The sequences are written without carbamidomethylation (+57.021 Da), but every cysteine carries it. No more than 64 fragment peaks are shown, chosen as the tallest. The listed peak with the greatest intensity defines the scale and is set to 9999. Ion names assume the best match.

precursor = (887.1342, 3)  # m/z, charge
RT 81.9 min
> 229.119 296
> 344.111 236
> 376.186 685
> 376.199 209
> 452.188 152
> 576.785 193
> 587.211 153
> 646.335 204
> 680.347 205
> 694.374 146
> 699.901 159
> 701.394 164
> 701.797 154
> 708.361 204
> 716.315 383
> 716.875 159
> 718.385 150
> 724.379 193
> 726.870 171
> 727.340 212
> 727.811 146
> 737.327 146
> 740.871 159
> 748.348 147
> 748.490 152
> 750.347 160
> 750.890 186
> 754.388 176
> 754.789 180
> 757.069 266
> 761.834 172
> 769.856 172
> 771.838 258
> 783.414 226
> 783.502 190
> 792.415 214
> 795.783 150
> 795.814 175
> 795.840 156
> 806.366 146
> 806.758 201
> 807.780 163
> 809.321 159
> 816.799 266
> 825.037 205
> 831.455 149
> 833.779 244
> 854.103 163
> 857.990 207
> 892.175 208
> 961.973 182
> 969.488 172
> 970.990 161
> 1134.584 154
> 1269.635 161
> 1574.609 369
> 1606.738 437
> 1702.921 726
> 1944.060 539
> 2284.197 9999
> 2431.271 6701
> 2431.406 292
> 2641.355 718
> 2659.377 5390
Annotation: y13^2 = 694.37, y16 +TTL = 1702.92, y18 +QL = 1944.06, y21 +PQD = 2284.20, y22 +F = 2431.27, y23^3 +E = 854.10, b2 +VE = 229.12, b3 +F = 376.19, b6 +PQD = 716.32, p = 2659.38
Interpretation: VEFPQDQLTTLTGRIQEAGTEVVK - weak, 60%
Precursor neutral mass: 2658.381 Da

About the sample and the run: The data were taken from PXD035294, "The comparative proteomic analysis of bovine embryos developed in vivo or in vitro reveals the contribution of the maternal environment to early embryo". The sample was prepared from Bos taurus. Experimental condition: material: pool of 4 embryos; time: 4-6 cell stage. Protease for the digest: trypsin. The instrument was timsTOF.